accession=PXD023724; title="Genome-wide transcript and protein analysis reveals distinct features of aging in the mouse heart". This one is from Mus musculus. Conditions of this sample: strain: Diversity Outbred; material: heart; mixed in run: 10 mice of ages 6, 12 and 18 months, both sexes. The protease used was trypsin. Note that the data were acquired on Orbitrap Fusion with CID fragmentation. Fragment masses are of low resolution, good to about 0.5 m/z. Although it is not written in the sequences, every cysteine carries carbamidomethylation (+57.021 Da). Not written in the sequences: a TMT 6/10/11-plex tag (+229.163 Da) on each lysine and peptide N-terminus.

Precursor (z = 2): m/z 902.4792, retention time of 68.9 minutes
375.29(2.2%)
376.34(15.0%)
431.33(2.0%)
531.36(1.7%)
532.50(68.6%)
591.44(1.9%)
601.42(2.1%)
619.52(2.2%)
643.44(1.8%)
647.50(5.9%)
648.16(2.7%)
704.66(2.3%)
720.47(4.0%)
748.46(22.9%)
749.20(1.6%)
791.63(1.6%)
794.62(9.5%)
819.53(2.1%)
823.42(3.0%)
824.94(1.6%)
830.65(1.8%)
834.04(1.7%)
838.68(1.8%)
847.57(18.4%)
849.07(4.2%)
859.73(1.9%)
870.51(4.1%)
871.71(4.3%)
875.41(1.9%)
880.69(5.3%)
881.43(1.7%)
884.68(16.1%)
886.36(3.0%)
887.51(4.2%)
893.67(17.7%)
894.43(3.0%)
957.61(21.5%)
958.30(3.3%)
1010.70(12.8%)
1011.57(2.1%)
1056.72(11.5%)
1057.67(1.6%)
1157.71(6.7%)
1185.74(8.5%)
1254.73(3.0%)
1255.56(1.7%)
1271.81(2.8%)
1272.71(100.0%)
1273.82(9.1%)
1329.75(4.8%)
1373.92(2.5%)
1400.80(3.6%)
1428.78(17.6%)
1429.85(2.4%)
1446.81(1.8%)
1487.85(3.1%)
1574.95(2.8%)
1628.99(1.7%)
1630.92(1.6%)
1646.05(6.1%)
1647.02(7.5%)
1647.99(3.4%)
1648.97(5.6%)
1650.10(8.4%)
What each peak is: 376.34 (y1), 532.50 (y3), 647.50 (y4), 794.62 (y5), 957.61 (y6), 1056.72 (y7), 1185.74 (y8), 1373.92 (y10), 1487.85 (y11), 431.33 (b2), 619.52 (b4), 748.46 (b5), 847.57 (b6), 1010.70 (b7), 1157.71 (b8), 1329.75 (b10), 1428.78 (b11), 601.42 (b4-H2O), 720.47 (a5), 819.53 (a6), 1400.80 (a11), 1272.71 (y9 or b9), 893.67 (p-H2O²⁺), 1011.57 (b7 iso1), 1057.67 (y7 iso1), 1429.85 (b11 iso1)
Possible peptides:
- SNTSEVYFDGVK [99%]
Modifications: only the fixed ones; Elemental formula: C75[13C]8H128N16[15N]2O26; Calculated monoisotopic mass: 1802.9456 Da; Bonds covered: 10 of 11; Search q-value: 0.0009; Observed mass: 1802.944 Da; Peptide ends: one end was not made by the enzyme; Residues the ladder does not order: T3-S4